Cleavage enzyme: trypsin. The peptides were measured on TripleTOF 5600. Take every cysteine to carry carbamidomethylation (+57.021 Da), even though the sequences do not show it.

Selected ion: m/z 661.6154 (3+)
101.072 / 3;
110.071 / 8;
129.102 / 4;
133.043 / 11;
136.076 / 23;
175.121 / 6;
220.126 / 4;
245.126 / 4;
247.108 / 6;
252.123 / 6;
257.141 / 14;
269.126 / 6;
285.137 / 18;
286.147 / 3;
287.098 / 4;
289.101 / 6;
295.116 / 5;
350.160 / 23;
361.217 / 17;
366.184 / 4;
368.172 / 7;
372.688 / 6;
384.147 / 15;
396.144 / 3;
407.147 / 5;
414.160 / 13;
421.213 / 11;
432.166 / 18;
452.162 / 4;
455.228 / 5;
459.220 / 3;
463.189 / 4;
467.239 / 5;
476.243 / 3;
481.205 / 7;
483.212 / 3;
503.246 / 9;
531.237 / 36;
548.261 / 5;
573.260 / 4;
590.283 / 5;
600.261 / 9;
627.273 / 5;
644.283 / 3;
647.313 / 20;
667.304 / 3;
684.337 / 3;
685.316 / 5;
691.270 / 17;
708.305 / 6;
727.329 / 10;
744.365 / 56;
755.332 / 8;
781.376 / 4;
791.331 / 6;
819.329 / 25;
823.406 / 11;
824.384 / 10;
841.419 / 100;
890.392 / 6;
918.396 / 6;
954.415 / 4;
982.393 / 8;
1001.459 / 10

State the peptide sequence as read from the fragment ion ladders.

With a charge of 3+, the precursor at m/z 661.6154 amounts to 1981.824 Da as a neutral molecule.

y series, C-terminal residue first, counted from water plus a proton (19.018):
y1 175.121: +156.103 = R
y ion 361.217: +186.096 = a mass that would fit W, or S + V
y ion 476.243: +115.026 = D
y ion 590.283: +114.040 = N
y ion 647.313: +57.030 = G
y ion 744.365: +97.052 = P
y ion 841.419: +97.054 = P
y ion 1001.459: +160.040 = C(+57.02)
What is left from the last y ion to MH+: 981.37 = a gap of unknown composition

The b-ion series, read from the N-terminus, with a start of 1.007 (one proton):
b2 285.137: +284.130 = a mass that would fit F + H
b3 432.166: +147.029 = M(+15.99)
b4 531.237: +99.071 = V
b5 691.270: +160.033 = C(+57.02)
b6 819.329: +128.059 = Q
b7 982.393: +163.064 = Y

Sequence with mass gaps: <284.130>M[Oxidation]VCQYCPPGND<186.096>R.

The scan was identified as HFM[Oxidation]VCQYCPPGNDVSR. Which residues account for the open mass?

Gap 284.130 -> HF (284.127)
Gap 186.096 -> VS (186.100)
The whole peptide comes to 1981.823 Da, against 1981.824 measured.

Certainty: almost certain, 99%
Labelled peaks:
* 101.072 = immonium Q
* 110.071 = immonium H
* 133.043 = immonium C(cam)
* 136.076 = immonium Y
* 175.121 = y1
* 245.126 = y2-NH3
* 257.141 = a2
* 269.126 = int. PGN
* 285.137 = b2
* 287.098 = int. GND
* 361.217 = y3
* 368.172 = b3-CH4SO
* 372.688 = y7^2
* 414.160 = b3-H2O
* 421.213 = y8^2
* 432.166 = b3
* 452.162 = int. CQY
* 459.220 = y4-NH3
* 467.239 = b4-CH4SO
* 476.243 = y4
* 481.205 = int. PPGND
* 503.246 = a4
* 531.237 = b4
* 573.260 = y5-NH3
* 590.283 = y5
* 627.273 = b5-CH4SO
* 647.313 = y6
* 691.270 = b5
* 727.329 = y7-NH3
* 744.365 = y7
* 755.332 = b6-CH4SO
* 791.331 = a6
* 819.329 = b6
* 823.406 = y8-H2O
* 824.384 = y8-NH3
* 841.419 = y8
* 918.396 = b7-CH4SO
* 982.393 = b7
* 1001.459 = y9